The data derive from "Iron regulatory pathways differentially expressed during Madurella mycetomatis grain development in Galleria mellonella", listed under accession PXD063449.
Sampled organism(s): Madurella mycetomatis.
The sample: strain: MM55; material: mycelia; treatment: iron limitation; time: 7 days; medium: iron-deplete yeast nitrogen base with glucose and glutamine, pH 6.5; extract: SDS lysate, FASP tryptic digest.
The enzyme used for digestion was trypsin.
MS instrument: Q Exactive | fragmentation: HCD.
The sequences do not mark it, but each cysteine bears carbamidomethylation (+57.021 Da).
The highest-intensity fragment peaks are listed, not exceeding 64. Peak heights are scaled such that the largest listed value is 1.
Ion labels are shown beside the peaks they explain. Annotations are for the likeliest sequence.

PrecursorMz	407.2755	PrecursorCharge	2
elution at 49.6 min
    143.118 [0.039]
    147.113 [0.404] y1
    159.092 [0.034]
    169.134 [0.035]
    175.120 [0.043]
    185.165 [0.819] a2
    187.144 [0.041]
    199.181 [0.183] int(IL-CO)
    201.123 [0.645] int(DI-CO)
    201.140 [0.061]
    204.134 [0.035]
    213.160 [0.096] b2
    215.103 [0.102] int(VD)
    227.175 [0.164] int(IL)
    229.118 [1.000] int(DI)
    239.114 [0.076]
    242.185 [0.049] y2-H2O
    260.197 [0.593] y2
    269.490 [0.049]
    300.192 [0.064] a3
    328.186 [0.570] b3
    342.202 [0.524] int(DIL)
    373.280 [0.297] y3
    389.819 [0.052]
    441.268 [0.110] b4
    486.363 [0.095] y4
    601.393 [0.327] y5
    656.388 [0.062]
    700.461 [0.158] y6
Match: LVDILLK
Match confidence: 99%
Modifications: none
Calculated monoisotopic mass: 812.5371 Da
Mass error: -0.9 ppm
Matched intensity: 92%